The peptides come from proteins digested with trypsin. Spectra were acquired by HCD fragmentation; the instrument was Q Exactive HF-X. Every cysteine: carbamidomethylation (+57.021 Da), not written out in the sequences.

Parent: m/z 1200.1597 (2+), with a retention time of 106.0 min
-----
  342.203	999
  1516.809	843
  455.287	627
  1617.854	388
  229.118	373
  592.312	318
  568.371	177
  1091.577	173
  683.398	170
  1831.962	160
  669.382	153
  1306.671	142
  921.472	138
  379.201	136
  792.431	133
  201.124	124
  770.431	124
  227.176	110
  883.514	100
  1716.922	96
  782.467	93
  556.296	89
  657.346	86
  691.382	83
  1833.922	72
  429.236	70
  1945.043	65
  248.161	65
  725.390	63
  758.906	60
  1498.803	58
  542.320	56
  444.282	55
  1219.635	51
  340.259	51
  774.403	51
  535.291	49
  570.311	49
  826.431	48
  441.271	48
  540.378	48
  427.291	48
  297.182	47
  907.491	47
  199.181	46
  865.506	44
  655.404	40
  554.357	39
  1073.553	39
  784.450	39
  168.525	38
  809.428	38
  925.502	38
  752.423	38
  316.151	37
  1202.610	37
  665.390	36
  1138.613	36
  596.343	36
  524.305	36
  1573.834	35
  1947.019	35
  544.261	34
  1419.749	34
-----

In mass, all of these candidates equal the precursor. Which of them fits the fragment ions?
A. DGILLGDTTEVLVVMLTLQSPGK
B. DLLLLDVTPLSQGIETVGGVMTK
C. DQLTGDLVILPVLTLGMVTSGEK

Answer B: DLLLLDVTPLSQGIETVGGVMTK.

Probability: 0.99
Identified fragments: 342.203 b(3); 1516.809 y(15); 455.287 b(4); 1617.854 y(16); 229.118 b(2); 592.312 y(6); 568.371 b(5); 1091.577 y(11); 683.398 b(6); 1831.962 y(18); 1306.671 y(13); 921.472 y(9); 379.201 y(3); 792.431 y(8); 201.124 a(2); 227.176 int LL; 883.514 b(8); 1716.922 y(17); 782.467 b(7); 691.382 y(7); 429.236 int LDVT; 1945.043 y(19); 248.161 y(2); 758.906 y(15)^2; 1498.803 y(15)-18; 1219.635 y(12); 340.259 int LLL; 535.291 y(5); 441.271 int LLDV; 540.378 a(5); 427.291 a(4); 199.181 int LL-28; 865.506 b(8)-18; 655.404 a(6); 809.428 y(16)^2; 316.151 int DVT; 1202.610 y(12)-17; 665.390 b(6)-18; 596.343 int PLSQGI; 1419.749 y(14)